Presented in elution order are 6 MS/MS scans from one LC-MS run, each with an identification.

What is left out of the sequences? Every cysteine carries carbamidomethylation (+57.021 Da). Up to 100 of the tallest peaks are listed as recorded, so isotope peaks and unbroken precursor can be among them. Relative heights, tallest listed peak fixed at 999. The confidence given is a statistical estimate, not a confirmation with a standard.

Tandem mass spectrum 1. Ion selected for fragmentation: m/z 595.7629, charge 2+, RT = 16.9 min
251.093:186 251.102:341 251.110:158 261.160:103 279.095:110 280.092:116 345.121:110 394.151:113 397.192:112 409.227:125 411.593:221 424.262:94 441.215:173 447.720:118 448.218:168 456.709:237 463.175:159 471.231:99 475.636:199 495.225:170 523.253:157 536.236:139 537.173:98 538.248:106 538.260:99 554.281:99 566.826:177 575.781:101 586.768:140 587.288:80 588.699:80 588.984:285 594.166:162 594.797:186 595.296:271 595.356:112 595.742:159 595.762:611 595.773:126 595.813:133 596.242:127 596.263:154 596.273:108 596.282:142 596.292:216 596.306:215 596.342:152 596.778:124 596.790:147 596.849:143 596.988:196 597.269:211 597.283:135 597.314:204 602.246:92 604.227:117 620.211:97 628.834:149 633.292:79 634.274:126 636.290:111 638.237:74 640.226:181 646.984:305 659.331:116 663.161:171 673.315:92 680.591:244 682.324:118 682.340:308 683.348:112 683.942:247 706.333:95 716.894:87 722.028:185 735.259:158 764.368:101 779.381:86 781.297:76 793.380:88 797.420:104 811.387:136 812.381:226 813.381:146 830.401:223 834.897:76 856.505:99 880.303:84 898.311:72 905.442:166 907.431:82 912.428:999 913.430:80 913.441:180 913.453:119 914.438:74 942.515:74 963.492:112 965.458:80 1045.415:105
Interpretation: DYTEEDYKK (almost certain, 99%)
Calculated mass: 1189.5139 Da
Precursor mass error: -2.2 ppm
Share of listed intensity explained: 25%
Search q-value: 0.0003
What each peak is: {"251.102": "a2", "279.095": "b2", "397.192": "y6-H2O 2+", "447.720": "y7-H2O 2+", "536.236": "int EDYK", "538.248": "y8 2+", "586.768": "prec-H2O 2+", "595.762": "prec 2+", "620.211": "b5-H2O", "638.237": "b5", "682.340": "y5", "683.348": "y5 M+1", "735.259": "b6-H2O", "793.380": "y6-H2O", "811.387": "y6", "898.311": "b7-H2O", "912.428": "y7", "913.430": "y7 M+1", "914.438": "y7 M+2"}

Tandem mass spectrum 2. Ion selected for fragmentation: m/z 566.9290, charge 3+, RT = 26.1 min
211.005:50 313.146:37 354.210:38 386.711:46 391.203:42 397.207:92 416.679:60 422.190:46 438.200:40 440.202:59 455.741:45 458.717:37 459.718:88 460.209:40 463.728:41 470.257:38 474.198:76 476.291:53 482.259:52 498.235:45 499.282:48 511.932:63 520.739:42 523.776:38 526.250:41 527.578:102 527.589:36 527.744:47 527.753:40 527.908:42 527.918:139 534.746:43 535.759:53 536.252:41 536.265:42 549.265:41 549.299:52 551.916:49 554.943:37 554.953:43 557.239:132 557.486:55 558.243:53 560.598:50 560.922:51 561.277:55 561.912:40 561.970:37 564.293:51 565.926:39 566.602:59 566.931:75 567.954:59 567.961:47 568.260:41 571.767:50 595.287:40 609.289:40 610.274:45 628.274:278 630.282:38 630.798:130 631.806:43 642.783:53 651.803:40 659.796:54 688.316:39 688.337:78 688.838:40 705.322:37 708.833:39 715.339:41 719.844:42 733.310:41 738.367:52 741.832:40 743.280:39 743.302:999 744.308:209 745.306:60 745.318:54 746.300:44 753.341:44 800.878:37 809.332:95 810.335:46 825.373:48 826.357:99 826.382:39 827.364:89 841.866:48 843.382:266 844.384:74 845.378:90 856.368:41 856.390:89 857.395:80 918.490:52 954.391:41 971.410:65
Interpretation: QKEINDDIDACYSK (almost certain, 99%)
Calculated mass: 1697.7567 Da
Precursor mass error: +5.0 ppm
Share of listed intensity explained: 46%
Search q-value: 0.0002
What each peak is: {"397.207": "y3", "422.190": "b7 2+", "482.259": "b4-NH3", "499.282": "b4", "527.744": "b9-NH3 2+", "536.252": "b9 2+", "557.239": "y4", "558.243": "y4 M+1", "560.922": "prec-H2O 3+", "571.767": "b10 2+", "610.274": "y5-H2O", "628.274": "y5", "642.783": "b11-H2O 2+", "733.310": "b12 2+", "743.302": "y6", "744.308": "y6 M+1", "745.306": "y6 M+2", "825.373": "b7-H2O", "826.357": "b7-NH3", "826.382": "b7-H2O M+1", "827.364": "b7-NH3 M+1", "843.382": "b7", "844.384": "b7 M+1", "856.390": "y7", "857.395": "y7 M+1", "954.391": "y8-NH3", "971.410": "y8"}

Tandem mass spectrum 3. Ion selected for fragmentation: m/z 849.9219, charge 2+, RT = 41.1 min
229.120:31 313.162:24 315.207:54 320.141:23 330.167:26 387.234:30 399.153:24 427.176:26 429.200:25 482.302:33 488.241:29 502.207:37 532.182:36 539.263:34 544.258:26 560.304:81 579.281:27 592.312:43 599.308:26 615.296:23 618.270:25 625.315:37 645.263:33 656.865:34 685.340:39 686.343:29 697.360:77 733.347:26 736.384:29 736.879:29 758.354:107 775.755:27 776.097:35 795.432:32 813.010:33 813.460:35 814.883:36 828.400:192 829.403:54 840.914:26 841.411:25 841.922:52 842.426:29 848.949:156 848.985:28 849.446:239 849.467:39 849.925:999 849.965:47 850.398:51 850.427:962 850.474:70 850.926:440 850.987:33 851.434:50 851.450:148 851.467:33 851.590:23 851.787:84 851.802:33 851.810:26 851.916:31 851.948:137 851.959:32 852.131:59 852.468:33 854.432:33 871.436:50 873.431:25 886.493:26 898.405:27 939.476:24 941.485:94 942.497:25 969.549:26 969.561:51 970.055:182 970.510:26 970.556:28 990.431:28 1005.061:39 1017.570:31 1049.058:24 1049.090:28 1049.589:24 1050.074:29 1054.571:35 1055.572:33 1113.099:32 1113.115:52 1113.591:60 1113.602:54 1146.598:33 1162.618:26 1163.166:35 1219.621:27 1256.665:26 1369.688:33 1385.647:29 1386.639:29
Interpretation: DITDAELIMHSSAPAK (almost certain, 99%)
Calculated mass: 1697.8294 Da
Precursor mass error: -0.1 ppm
Share of listed intensity explained: 53%
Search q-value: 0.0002
What each peak is: {"229.120": "b2", "315.207": "y3", "330.167": "b3", "427.176": "b4-H2O", "429.200": "int DAEL", "560.304": "y6", "592.312": "y11 2+", "645.263": "b6", "685.340": "y13 2+", "697.360": "y7", "758.354": "b7", "828.400": "y8", "829.403": "y8 M+1", "840.914": "prec-H2O 2+", "841.411": "prec-H2O 2+ M+1", "849.925": "prec 2+", "850.427": "prec 2+ M+1", "850.926": "prec 2+ M+2", "851.434": "prec 2+ M+3", "871.436": "b8", "941.485": "y9", "942.497": "y9 M+1", "1054.571": "y10", "1055.572": "y10 M+1", "1369.688": "y13"}

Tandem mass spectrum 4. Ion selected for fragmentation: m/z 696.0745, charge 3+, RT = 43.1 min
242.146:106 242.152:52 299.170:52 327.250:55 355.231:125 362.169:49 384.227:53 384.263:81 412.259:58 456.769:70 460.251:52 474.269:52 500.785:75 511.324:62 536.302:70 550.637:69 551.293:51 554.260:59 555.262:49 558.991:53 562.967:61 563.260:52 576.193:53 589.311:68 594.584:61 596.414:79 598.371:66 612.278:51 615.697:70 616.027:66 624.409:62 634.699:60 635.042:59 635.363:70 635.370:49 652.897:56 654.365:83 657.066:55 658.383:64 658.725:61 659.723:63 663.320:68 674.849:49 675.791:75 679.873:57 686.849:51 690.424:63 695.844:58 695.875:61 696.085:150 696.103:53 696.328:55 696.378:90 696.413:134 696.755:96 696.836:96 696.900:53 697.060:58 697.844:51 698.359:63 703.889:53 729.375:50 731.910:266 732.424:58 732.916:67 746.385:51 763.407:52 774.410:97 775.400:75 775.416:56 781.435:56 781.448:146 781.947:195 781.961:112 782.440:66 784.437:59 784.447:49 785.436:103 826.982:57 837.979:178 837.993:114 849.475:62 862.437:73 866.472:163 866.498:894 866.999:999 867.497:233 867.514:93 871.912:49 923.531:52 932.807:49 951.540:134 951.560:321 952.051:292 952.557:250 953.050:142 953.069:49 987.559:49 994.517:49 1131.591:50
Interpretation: LAGIGLVGVVHASKPVDAVQR (almost certain, 99%)
Calculated mass: 2085.2059 Da
Precursor mass error: -2.0 ppm
Share of listed intensity explained: 39%
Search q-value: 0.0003
What each peak is: {"242.152": "b3", "299.170": "int AVQ", "355.231": "b4", "384.227": "int ASKP", "384.263": "a5", "412.259": "b5", "456.769": "y8 2+", "596.414": "a7", "615.697": "y18 3+", "616.027": "y18 3+ M+1", "624.409": "b7", "658.383": "y20 3+", "731.910": "y14 2+", "781.448": "y15 2+", "781.947": "y15 2+ M+1", "784.437": "y7", "837.993": "y16 2+", "866.498": "y17 2+", "866.999": "y17 2+ M+1", "867.497": "y17 2+ M+2", "951.540": "y19 2+"}

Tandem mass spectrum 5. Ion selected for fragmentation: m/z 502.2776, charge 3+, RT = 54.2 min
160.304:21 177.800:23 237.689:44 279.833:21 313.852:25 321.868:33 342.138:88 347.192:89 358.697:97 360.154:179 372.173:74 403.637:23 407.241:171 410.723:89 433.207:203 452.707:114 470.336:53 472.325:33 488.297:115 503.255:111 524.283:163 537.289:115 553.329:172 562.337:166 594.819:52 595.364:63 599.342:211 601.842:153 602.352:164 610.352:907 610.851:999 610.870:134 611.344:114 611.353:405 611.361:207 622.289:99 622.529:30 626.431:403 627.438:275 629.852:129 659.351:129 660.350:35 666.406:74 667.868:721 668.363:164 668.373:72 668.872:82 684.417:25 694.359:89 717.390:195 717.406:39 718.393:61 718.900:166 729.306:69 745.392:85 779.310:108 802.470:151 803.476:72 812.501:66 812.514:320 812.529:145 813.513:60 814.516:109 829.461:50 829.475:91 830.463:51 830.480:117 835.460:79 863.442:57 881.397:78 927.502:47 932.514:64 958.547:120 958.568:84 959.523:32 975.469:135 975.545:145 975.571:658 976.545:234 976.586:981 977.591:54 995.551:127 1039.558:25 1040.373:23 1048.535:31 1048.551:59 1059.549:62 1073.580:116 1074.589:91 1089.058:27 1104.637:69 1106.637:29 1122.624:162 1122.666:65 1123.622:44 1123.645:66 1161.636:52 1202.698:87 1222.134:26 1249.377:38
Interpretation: AVDPFYWRPLLK (almost certain, 99%)
Calculated mass: 1503.8238 Da
Precursor mass error: -8.5 ppm
Share of listed intensity explained: 45%
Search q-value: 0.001
What each peak is: {"360.154": "int DPF", "407.241": "y9 3+", "470.336": "y4", "488.297": "y7 2+", "553.329": "int WRPL", "601.842": "y9-NH3 2+", "610.352": "y9 2+", "610.851": "y9 2+ M+1", "611.353": "y9 2+ M+2", "626.431": "y5", "627.438": "y5 M+1", "659.351": "y10-NH3 2+", "667.868": "y10 2+", "668.373": "y10 2+ M+1", "668.872": "y10 2+ M+2", "717.406": "y11 2+", "812.514": "y6", "813.513": "y6 M+1", "958.547": "y7-NH3", "975.571": "y7", "1122.666": "y8", "1202.698": "y9-NH3"}

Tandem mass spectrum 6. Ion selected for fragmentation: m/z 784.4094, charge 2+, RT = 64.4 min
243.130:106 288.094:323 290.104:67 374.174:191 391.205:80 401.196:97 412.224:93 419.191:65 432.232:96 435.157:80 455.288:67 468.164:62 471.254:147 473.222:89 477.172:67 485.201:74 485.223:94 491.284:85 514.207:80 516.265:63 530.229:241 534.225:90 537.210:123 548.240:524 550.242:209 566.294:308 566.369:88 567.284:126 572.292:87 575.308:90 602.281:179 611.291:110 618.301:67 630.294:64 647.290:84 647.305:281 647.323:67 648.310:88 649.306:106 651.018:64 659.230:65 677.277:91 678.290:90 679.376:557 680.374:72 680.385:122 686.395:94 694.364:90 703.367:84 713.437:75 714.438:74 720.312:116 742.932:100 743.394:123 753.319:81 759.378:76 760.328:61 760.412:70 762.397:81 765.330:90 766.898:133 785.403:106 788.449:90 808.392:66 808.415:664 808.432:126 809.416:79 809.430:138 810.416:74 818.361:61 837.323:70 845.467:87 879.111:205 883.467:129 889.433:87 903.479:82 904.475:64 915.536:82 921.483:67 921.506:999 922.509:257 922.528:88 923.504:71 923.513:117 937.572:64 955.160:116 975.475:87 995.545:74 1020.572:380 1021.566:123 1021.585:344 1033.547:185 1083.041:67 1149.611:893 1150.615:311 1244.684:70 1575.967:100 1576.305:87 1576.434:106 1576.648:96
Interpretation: SSMLEVLELDYIR (almost certain, 99%)
Calculated mass: 1566.7963 Da
Precursor mass error: +5.0 ppm
Share of listed intensity explained: 49%
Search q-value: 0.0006
What each peak is: {"374.174": "int MLE", "419.191": "b4", "455.288": "int LEVL", "530.229": "b5-H2O", "548.240": "b5", "566.294": "y4", "575.308": "y9 2+", "647.305": "b6", "648.310": "b6 M+1", "679.376": "y5", "680.374": "y5 M+1", "680.385": "y5 M+1", "808.415": "y6", "809.416": "y6 M+1", "810.416": "y6 M+2", "889.433": "b8", "903.479": "y7-H2O", "904.475": "y7-H2O M+1", "921.506": "y7", "922.509": "y7 M+1", "923.513": "y7 M+2", "1020.572": "y8", "1021.585": "y8 M+1", "1149.611": "y9", "1150.615": "y9 M+1", "1244.684": "y10-H2O"}

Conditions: organism=Candidatus Lokiarchaeum ossiferum. The study asks which proteins interact with the archaeal actin homologue (Lokiactin) in the Asgard archaeon Candidatus Lokiarchaeum ossiferum, as part of work on actin-dependent protrusion dynamics and crawling motility. Formaldehyde-crosslinked enrichment cultures were lysed, and Lokiactin complexes were immunoprecipitated with an anti-Lokiactin antibody, with IgG beads as the negative control, in replicate pull-downs. The sample: material: formaldehyde-crosslinked cell lysate; treatment: anti-Lokiactin antibody pull-down; extract: immunoprecipitation, on-bead digest. The protein sample was treated with trypsin for digestion. Acquired on timsTOF HT.